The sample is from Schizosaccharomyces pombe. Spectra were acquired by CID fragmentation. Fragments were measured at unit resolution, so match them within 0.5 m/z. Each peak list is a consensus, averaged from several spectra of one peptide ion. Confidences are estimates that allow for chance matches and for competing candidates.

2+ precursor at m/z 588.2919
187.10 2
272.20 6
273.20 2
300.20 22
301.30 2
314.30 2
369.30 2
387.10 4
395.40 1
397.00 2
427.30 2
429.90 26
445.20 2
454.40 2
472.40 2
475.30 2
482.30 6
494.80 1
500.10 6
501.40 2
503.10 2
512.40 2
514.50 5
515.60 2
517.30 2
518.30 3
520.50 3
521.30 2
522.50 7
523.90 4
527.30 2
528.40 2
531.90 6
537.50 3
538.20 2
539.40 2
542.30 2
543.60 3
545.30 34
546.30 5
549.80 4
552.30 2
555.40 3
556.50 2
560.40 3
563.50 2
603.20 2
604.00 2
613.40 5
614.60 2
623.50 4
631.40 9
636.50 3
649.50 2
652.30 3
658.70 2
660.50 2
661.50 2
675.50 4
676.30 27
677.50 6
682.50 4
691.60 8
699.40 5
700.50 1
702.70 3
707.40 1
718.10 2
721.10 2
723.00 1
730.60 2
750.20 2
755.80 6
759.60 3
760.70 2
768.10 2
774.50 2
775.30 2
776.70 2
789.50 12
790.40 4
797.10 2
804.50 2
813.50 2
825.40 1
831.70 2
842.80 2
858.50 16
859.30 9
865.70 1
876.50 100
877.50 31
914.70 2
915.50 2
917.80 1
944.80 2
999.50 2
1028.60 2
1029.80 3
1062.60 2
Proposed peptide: IWSLMPDADK
Match confidence: firm, 99%
Other possibilities: none found
Mods: none
Bond coverage: 4 of 9
From protein: Eukaryotic translation initiation factor 3 subunit C (nip1, O14164)
Fragment matches:
y(5) 545.30
y(6) 676.30
y(7) 789.50
y(8) 876.50
b(2) 300.20
b(5) 631.40
y(5)-H2O 527.30
y(8)-H2O 858.50
y(8)-H2O++ 429.90
b(3)-H2O 369.30
b(4)-H2O 482.30
b(5)-H2O 613.40
a(2) 272.20
y(5) 13C 546.30
b(5)-H2O 13C 614.60
y(7) 13C 790.40
y(8) 13C 877.50